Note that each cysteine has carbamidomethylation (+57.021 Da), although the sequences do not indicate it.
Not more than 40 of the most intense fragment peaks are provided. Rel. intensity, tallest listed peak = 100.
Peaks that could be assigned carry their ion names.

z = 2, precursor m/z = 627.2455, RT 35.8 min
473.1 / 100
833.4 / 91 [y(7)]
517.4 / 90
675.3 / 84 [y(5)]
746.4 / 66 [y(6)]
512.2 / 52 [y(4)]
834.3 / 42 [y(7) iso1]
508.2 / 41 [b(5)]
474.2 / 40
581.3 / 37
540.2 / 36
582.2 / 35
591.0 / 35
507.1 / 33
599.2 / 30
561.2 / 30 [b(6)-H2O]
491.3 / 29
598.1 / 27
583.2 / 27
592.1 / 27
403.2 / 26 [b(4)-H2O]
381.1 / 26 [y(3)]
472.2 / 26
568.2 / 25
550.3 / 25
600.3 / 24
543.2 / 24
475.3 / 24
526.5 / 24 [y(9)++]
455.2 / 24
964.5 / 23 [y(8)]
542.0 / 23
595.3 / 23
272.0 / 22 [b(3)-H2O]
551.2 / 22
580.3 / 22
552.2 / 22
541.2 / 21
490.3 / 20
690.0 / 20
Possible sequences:
* DSSMSAYMM(ox)SK 85%
* DSSMSAYM(ox)MSK 10%
The fragments leave the site open.
Modified residues: oxidation on M9
Matched intensity: 37%
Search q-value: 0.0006
Precursor neutral mass: 1252.476 Da
Order not shown by the fragments: D1-S2, M9-K11

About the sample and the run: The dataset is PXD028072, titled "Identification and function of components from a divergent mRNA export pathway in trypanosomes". The analysed material came from Trypanosoma cruzi Dm28c. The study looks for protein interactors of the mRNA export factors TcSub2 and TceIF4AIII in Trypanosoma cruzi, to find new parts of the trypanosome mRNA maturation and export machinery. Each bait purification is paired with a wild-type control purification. Experimental condition: strain: Dm28c; genotype: wild type. Enzyme used for proteolysis: trypsin. Instrument used: LTQ Orbitrap XL ETD. Fragment masses are of low resolution, good to about 0.5 m/z.